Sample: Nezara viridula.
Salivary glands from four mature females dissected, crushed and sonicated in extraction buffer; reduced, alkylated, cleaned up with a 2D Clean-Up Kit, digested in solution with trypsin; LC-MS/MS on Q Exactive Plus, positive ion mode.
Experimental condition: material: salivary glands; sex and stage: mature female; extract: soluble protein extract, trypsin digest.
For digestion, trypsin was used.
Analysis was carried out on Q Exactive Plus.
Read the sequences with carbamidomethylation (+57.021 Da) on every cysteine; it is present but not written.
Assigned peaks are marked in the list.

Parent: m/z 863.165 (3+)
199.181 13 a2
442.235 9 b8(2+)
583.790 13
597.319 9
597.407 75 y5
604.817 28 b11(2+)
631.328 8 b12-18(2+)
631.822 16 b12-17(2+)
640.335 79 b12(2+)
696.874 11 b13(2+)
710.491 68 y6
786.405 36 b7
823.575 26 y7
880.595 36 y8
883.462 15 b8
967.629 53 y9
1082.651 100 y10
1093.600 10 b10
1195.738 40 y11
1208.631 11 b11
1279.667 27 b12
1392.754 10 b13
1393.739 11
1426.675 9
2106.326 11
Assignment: LLSSDRNPPIDALIDSGILPILVR, probability 99%
PTMs: none | Intensity explained: 93% | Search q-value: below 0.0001 | From protein: Importin subunit alpha (NEZAVI_LOCUS6309, A0A9P0H691) | Species: Nezara viridula